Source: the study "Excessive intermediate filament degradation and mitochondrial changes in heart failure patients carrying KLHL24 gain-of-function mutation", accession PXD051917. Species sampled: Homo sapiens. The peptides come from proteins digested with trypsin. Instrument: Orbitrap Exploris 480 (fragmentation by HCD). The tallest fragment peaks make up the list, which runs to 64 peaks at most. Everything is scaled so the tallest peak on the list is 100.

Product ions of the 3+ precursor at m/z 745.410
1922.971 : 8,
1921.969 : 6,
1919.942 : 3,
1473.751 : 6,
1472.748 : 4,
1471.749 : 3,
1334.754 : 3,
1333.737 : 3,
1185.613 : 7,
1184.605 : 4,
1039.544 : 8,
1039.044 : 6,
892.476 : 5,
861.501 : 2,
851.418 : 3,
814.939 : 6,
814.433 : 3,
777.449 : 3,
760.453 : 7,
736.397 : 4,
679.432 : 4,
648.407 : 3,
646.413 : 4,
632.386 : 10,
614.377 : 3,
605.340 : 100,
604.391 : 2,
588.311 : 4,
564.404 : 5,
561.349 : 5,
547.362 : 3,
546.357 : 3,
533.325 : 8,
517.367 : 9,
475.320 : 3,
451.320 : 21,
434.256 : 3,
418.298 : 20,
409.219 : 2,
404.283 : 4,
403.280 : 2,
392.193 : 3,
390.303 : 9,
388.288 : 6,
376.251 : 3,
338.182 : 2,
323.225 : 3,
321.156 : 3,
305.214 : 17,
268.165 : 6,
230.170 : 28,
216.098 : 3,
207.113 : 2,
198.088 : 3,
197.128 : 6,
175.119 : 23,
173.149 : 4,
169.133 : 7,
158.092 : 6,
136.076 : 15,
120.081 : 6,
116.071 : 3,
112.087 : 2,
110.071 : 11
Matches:
- [TMTpro]-LDINTNTYTSQDLK[TMTpro], confident
Share of listed intensity explained: 23% | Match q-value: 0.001 | Organism: Homo sapiens
Fragment annotation:
1922.971 : 8 [n/a],
1921.969 : 6 [n/a],
1919.942 : 3 [n/a],
1473.751 : 6 [n/a],
1472.748 : 4 [n/a],
1471.749 : 3 [n/a],
1334.754 : 3 [n/a],
1333.737 : 3 [n/a],
1185.613 : 7 [n/a],
1184.605 : 4 [n/a],
1039.544 : 8 [n/a],
1039.044 : 6 [n/a],
892.476 : 5 [n/a],
861.501 : 2 [b5],
851.418 : 3 [n/a],
814.939 : 6 [n/a],
814.433 : 3 [n/a],
777.449 : 3 [n/a],
760.453 : 7 [b4],
736.397 : 4 [n/a],
679.432 : 4 [y3],
648.407 : 3 [n/a],
646.413 : 4 [b3],
632.386 : 10 [n/a],
614.377 : 3 [n/a],
605.340 : 100 [n/a],
604.391 : 2 [n/a],
588.311 : 4 [n/a],
564.404 : 5 [y2],
561.349 : 5 [n/a],
547.362 : 3 [n/a],
546.357 : 3 [n/a],
533.325 : 8 [b2],
517.367 : 9 [n/a],
475.320 : 3 [n/a],
451.320 : 21 [y1],
434.256 : 3 [n/a],
418.298 : 20 [b1],
409.219 : 2 [n/a],
404.283 : 4 [n/a],
403.280 : 2 [n/a],
392.193 : 3 [n/a],
390.303 : 9 [a1],
388.288 : 6 [n/a],
376.251 : 3 [n/a],
338.182 : 2 [n/a],
323.225 : 3 [n/a],
321.156 : 3 [n/a],
305.214 : 17 [cleaved tag],
268.165 : 6 [n/a],
230.170 : 28 [n/a],
216.098 : 3 [n/a],
207.113 : 2 [n/a],
198.088 : 3 [n/a],
197.128 : 6 [n/a],
175.119 : 23 [n/a],
173.149 : 4 [n/a],
169.133 : 7 [n/a],
158.092 : 6 [n/a],
136.076 : 15 [immonium Y],
120.081 : 6 [n/a],
116.071 : 3 [n/a],
112.087 : 2 [n/a],
110.071 : 11 [n/a]
Likely co-fragmented peptide: [TMTpro]-LVMEDGK[TMTpro]MDPVAYR [z=3] - 175.119 y1 | 338.182 y2 | 409.219 y3 | 517.367 b2 | 605.340 y5 | 648.407 b3 | 777.449 b4 | 892.476 b5